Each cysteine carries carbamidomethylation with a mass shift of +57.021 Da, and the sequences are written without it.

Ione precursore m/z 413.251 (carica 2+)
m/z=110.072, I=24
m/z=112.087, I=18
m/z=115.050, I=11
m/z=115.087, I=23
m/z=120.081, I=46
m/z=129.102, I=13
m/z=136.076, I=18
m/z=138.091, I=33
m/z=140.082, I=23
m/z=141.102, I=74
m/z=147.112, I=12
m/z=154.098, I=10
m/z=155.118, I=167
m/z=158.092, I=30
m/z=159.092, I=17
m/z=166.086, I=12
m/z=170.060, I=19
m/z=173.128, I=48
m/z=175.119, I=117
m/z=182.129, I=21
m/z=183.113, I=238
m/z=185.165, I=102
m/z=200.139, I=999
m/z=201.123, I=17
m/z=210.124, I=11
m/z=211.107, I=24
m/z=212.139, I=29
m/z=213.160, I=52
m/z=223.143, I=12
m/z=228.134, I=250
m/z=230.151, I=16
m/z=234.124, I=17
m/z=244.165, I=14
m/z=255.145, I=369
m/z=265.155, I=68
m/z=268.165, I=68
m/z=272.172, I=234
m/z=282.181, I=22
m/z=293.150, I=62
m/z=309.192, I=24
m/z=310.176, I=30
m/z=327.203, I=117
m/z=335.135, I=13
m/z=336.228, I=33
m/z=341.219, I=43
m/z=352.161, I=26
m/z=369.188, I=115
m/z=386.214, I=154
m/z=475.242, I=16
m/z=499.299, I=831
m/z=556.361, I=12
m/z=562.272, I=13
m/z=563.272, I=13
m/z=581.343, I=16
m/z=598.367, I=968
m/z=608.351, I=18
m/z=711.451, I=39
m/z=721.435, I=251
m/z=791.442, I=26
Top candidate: NLVLNPR, almost certain, 99%
Mods: none
Chemical formula: C36H64N12O10
Monoisotopic mass: 824.4868 Da
Matched intensity: 74%
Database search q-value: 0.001
Protein's organism: Spodoptera frugiperda
Annotation:
- immonium R-17, 112.087
- y1-17, 158.092
- y1, 175.119
- LV-28 internal, 185.165
- a2, 200.139
- b2-18, 210.124
- b2-17, 211.107
- LV internal, 213.160
- b2, 228.134
- y2-17, 255.145
- y2, 272.172
- b3-18, 309.192
- b3-17, 310.176
- b3, 327.203
- y3-17, 369.188
- y3, 386.214
- y4, 499.299
- y5-17, 581.343
- y5, 598.367
- y6, 711.451

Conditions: The study's record names Spodoptera frugiperda and Trichoplusia ni. The proteins were cleaved with trypsin. Fragments with a clear isotope pattern were recalculated as singly charged ions.